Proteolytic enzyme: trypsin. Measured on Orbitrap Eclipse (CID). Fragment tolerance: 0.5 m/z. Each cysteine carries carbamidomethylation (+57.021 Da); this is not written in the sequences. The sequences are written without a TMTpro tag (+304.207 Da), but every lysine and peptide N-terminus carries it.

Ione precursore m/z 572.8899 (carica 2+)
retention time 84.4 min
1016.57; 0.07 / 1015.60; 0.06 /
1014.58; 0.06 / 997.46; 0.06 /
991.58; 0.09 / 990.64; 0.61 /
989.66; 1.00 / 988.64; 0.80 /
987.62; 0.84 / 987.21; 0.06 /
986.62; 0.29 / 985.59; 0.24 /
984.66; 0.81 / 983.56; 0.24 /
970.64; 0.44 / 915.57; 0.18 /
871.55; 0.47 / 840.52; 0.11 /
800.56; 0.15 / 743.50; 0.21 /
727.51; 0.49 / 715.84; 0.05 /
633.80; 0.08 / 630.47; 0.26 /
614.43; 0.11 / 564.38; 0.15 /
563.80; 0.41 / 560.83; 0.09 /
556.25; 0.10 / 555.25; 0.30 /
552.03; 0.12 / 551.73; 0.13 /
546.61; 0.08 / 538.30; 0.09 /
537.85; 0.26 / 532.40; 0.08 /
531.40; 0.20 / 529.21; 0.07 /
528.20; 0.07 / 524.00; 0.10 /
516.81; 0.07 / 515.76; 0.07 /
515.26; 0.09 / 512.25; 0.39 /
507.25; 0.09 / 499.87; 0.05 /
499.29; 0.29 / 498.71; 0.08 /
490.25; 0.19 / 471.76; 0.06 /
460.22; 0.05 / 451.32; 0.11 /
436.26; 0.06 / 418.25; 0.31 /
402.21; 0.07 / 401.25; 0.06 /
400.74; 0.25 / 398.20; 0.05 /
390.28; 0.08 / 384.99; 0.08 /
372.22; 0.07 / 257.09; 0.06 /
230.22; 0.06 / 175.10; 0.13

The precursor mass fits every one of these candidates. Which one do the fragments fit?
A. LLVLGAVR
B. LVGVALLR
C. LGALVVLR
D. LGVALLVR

LLVLGAVR, choice A. How many b and y ions match? 12 for A, 5 for B, 5 for C and 6 for D.

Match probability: 0.99
Explained peaks: 727.51 = y7, 871.55 = b6, 970.64 = b7, 563.80 = precursor-H2O²⁺, 418.25 = b1, 630.47 = b3, 743.50 = b4, 531.40 = b2, 800.56 = b5, 175.10 = y1, 614.43 = y6, 515.26 = y5, 390.28 = a1, 532.40 = b2 13C, 402.21 = y4, 257.09 = y2-NH3